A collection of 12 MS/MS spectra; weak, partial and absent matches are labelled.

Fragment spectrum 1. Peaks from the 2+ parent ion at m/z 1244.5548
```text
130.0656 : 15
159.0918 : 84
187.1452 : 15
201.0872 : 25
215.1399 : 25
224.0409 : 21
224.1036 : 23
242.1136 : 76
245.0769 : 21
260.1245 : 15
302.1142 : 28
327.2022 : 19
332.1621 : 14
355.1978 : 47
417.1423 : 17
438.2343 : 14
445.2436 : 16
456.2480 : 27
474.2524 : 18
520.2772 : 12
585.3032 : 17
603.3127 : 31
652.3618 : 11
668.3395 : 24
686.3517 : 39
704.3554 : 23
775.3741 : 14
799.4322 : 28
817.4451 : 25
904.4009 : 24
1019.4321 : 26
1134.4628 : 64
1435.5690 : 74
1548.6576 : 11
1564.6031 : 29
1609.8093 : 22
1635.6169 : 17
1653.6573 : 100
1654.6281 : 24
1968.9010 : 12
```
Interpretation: GTTITFTLPYKEEQEDDWDEA, 90%
Explained peaks:
y13 1653.6573
b3 260.1245
b5 474.2524
b14 1609.8093
b17 1968.9010
y2-H2O 201.0872
b3-H2O 242.1136
b4-H2O 355.1978
b5-H2O 456.2480
b6-H2O 603.3127
b7-H2O 704.3554
b8-H2O 817.4451
b12-NH3(2+) 668.3395
int TI-CO 187.1452
int TI 215.1399
int ED 245.0769
int DW 302.1142
int DDW 417.1423
imm. W 159.0918

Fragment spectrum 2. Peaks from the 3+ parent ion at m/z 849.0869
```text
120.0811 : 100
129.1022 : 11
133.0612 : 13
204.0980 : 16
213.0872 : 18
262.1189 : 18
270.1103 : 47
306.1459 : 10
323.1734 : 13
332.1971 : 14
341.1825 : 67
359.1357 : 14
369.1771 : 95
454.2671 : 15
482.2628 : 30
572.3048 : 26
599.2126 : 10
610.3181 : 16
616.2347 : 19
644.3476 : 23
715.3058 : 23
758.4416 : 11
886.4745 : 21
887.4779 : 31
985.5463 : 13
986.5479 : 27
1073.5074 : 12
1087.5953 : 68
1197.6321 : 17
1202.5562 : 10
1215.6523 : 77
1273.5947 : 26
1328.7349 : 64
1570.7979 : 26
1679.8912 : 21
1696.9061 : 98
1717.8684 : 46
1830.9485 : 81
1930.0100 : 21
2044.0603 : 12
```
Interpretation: [Gln->pyro-Glu]-QEFNNVLFALLAEKDEEPQAEK, 90%
Explained peaks:
y5 572.3048
y9 1073.5074
y10 1202.5562
y11 1273.5947
y14 1570.7979
y15 1717.8684
y16 1830.9485
y17 1930.0100
y18 2044.0603
b5 616.2347
b6 715.3058
y1-H2O 129.1022
b5-NH3 599.2126
a2 213.0872
int LFA 332.1971
imm. F 120.0811

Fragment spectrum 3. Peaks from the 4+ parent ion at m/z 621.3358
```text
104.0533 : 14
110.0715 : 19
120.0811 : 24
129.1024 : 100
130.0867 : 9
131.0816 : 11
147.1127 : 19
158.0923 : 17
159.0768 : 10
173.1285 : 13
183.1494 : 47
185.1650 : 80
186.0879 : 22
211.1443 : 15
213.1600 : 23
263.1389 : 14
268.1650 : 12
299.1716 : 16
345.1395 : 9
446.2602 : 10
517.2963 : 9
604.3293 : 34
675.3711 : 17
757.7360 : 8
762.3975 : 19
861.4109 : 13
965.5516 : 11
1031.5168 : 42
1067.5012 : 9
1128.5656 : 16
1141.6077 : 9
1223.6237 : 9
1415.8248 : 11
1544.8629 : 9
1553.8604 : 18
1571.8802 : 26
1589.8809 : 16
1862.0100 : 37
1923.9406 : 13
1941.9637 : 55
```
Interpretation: VISLKPDLVLAHESSMSASADAIK, 90%
Explained peaks:
y1 147.1127
y4 446.2602
y5 517.2963
y6 604.3293
y7 675.3711
y8 762.3975
y11 1067.5012
y19 1941.9637
b2 213.1600
b13 1415.8248
b15 1589.8809
y1-H2O 129.1024
y1-NH3 130.0867
y19-H2O 1923.9406
b15-H2O 1571.8802
a2 185.1650
int SA-CO 131.0816
int SA 159.0768
int ASAD 345.1395
imm. M 104.0533
imm. H 110.0715

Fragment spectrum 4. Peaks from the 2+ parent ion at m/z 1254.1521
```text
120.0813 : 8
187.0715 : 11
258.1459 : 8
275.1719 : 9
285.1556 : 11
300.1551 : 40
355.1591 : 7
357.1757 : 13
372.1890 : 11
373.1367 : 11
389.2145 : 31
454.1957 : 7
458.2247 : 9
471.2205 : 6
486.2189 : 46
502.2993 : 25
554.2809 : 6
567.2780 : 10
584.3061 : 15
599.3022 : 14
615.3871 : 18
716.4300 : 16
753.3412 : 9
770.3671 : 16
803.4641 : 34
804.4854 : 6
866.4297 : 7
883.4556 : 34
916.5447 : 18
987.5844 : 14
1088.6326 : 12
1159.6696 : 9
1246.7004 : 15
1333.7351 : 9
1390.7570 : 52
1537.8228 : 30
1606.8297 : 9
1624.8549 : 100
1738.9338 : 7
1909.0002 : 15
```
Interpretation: DAIGEIGNISFGSSATALSTLLNQK, 99%
Explained peaks:
y2 275.1719
y3 389.2145
y4 502.2993
y5 615.3871
y6 716.4300
y7 803.4641
y8 916.5447
y9 987.5844
y10 1088.6326
y11 1159.6696
y12 1246.7004
y13 1333.7351
y14 1390.7570
y15 1537.8228
y16 1624.8549
y19 1909.0002
b2 187.0715
b3 300.1551
b4 357.1757
b5 486.2189
b6 599.3022
b8 770.3671
b9 883.4556
y2-NH3 258.1459
y3-NH3 372.1890
y16-H2O 1606.8297
b8-NH3 753.3412
b9-NH3 866.4297
a5 458.2247
int IGN 285.1556
imm. F 120.0813

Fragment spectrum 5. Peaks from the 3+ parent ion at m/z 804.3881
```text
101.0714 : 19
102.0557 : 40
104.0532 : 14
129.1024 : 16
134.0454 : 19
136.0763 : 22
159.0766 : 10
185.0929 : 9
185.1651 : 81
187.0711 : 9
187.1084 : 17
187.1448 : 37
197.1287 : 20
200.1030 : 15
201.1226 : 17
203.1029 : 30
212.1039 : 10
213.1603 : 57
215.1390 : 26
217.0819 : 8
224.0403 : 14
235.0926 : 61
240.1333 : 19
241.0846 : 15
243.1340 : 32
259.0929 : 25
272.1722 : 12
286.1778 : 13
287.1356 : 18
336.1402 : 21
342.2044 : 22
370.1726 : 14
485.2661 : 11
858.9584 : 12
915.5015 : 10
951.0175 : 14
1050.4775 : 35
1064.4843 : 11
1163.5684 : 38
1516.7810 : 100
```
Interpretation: VIEYTWEELLEEGVVSAQTTD, 90%
Explained peaks:
y1 134.0454
y2 235.0926
y3 336.1402
b2 213.1603
b3 342.2044
b8 1050.4775
b9 1163.5684
y2-H2O 217.0819
a2 185.1651
int VVS 286.1778
int SAQ 287.1356
imm. Q 101.0714
imm. E 102.0557
imm. Y 136.0763

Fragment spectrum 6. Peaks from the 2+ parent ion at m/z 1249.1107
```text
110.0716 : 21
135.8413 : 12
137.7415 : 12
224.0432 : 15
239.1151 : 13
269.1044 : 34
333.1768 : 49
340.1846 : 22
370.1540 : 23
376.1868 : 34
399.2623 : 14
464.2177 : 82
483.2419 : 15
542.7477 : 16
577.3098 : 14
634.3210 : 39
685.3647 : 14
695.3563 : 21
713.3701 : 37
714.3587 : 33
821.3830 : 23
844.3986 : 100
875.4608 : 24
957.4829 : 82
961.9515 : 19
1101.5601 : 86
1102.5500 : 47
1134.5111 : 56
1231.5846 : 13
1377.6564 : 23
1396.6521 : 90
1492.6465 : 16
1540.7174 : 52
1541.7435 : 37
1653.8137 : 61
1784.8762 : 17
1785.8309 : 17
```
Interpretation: FDLVTHMIYEFPELQGIMGEK, 99%
Explained peaks:
y3 333.1768
y4 464.2177
y5 577.3098
y6 634.3210
y8 875.4608
y10 1101.5601
y12 1377.6564
y13 1540.7174
y14 1653.8137
y15 1784.8762
b3 376.1868
b6 713.3701
b7 844.3986
b8 957.4829
b11 1396.6521
b6-H2O 695.3563
b9-H2O 1102.5500
b10-H2O 1231.5846
a6 685.3647
int TH 239.1151
int HM 269.1044
int PEL 340.1846
int THM 370.1540
imm. H 110.0716

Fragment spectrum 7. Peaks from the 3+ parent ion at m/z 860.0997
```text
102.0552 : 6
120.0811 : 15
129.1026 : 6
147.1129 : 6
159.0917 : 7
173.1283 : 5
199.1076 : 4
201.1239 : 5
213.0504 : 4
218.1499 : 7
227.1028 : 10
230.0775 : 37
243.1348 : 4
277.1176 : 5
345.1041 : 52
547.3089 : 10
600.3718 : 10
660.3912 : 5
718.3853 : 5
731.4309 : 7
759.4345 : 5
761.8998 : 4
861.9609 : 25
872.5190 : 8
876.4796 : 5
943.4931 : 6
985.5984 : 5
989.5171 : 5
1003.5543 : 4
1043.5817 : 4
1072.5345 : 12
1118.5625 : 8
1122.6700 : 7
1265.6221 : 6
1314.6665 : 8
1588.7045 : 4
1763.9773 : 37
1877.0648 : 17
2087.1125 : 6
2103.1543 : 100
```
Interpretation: NDDMPEIGAGNTLQHLLSDIVVAR, 90%
Explained peaks:
y7 759.4345
y8 872.5190
y9 985.5984
y10 1122.6700
y17 1763.9773
y18 1877.0648
y19(2+) 1003.5543
y20 2103.1543
b2 230.0775
b3 345.1041
b2-NH3 213.0504
int LS-CO 173.1283
int PE-CO 199.1076
int LS 201.1239
int PE 227.1028
int EI 243.1348
imm. E 102.0552

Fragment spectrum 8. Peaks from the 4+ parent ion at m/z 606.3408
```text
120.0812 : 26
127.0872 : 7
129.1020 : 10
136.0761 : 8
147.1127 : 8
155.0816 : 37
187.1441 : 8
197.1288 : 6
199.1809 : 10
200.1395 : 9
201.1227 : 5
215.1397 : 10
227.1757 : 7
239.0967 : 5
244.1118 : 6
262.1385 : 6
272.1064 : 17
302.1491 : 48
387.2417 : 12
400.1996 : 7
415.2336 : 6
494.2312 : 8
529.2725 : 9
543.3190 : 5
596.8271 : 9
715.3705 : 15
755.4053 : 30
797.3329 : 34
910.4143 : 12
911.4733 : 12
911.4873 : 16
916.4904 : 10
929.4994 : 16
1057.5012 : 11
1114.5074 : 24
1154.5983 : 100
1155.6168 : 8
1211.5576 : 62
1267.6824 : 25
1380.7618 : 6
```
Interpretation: RFWPGALTLILPC[+71.0371]KPDALSPR, 90%
Explained peaks:
y5 543.3190
y7 755.4053
y9(2+) 529.2725
y10 1154.5983
y11 1267.6824
y12 1380.7618
b6 715.3705
b8 929.4994
b8-H2O 911.4873
int PC[+71.0371]K 400.1996
imm. F 120.0812

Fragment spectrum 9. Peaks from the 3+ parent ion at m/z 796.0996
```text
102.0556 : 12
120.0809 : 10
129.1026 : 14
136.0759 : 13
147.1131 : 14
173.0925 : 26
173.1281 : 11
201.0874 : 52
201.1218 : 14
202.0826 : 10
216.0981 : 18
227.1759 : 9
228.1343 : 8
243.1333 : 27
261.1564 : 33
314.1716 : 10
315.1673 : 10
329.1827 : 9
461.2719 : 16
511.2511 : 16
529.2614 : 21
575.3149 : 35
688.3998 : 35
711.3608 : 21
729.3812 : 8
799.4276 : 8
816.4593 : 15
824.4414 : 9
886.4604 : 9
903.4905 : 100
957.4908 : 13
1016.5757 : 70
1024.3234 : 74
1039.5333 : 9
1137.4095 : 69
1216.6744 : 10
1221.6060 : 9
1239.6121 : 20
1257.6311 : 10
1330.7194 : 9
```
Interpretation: AELNTTVLDVNSLLSQLNSLNK, 99%
Explained peaks:
y1 147.1131
y2 261.1564
y4 461.2719
y5 575.3149
y6 688.3998
y7 816.4593
y8 903.4905
y9 1016.5757
b2 201.0874
b3 314.1716
b5 529.2614
b7 729.3812
b9 957.4908
b12 1257.6311
y1-H2O 129.1026
y7-NH3 799.4276
y8-NH3 886.4604
b5-H2O 511.2511
b10-NH3 1039.5333
a2 173.0925
int TV-CO 173.1281
int TV 201.1218
int NS 202.0826
int NT 216.0981
int LL 227.1759
int LN 228.1343
int EL 243.1333
int NSL 315.1673
int LNT 329.1827
imm. E 102.0556

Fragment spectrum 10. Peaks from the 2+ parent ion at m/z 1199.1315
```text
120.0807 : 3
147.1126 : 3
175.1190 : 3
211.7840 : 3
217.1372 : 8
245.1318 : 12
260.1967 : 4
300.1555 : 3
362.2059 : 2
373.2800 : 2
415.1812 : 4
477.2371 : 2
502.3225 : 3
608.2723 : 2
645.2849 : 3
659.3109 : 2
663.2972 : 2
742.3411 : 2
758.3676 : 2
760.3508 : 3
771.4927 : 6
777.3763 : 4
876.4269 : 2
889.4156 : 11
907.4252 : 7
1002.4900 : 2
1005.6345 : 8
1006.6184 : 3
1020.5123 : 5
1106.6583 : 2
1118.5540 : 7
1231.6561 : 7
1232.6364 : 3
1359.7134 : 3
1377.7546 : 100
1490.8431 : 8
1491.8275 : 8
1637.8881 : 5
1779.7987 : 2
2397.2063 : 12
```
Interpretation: MLLGEDTFLPC[+71.0371]TPHGIVELLK, 90%
Explained peaks:
y1 147.1126
y2 260.1967
y3 373.2800
y4 502.3225
y7 771.4927
y10 1106.6583
y12 1377.7546
y13 1490.8431
y14 1637.8881
b2 245.1318
b6 659.3109
b7 760.3508
b8 907.4252
b9 1020.5123
b7-H2O 742.3411
b8-H2O 889.4156
b9-H2O 1002.4900
a2 217.1372
int LGE 300.1555
int TFL 362.2059
int LGED 415.1812
int DTFL 477.2371
imm. F 120.0807

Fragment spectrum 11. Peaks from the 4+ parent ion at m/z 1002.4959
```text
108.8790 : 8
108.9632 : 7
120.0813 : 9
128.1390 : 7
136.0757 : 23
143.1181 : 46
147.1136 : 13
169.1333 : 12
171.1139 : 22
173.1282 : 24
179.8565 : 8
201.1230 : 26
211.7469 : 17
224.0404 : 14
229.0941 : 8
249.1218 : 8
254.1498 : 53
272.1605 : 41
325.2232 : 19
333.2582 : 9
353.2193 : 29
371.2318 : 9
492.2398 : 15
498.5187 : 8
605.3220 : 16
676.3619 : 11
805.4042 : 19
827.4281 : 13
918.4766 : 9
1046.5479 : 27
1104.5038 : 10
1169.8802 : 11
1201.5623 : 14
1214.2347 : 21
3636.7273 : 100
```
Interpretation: GLTVMENLLQGHPDIQAVFAHNDEM[Oxidation]ALGALEAINSSGK, 65% or GLTVM[Oxidation]ENLLQGHPDIQAVFAHNDEMALGALEAINSSGK, 20%
Explained peaks, taking the likeliest candidate:
y1 147.1136
y5 492.2398
y6 605.3220
y7 676.3619
y8 805.4042
y9 918.4766
y11 1046.5479
y34 3636.7273
b2 171.1139
b3 272.1605
b4 371.2318
b3-H2O 254.1498
b4-H2O 353.2193
a2 143.1181
int TV-CO 173.1282
int TV 201.1230
imm. F 120.0813

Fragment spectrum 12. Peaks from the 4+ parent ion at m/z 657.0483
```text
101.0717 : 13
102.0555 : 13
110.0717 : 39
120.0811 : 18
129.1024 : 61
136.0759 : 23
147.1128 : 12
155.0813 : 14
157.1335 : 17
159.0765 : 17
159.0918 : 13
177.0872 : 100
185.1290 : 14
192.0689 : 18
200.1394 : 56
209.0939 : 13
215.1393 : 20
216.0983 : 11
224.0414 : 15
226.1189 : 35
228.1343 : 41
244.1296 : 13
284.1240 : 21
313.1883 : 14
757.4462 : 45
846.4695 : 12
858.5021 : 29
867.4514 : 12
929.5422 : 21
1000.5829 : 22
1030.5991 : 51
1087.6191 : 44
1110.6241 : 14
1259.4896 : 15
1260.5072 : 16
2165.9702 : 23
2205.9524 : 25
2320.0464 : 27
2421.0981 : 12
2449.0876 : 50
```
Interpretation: DKGENPLIWHPDMDREMTPGESA, 60% or anything else, 40%
Explained peaks:
y2 177.0872
b2 244.1296
b8 867.4514
b18 2165.9702
b20 2320.0464
b21 2449.0876
y2-H2O 159.0765
b2-H2O 226.1189
b3-NH3 284.1240
a21 2421.0981
imm. E 102.0555
imm. H 110.0717
imm. W 159.0918

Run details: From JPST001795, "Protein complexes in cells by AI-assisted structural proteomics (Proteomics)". This sample is of Bacillus subtilis subsp. subtilis str. 168 origin. The enzyme used for digestion was trypsin. The experiment used Q Exactive as its mass spectrometer.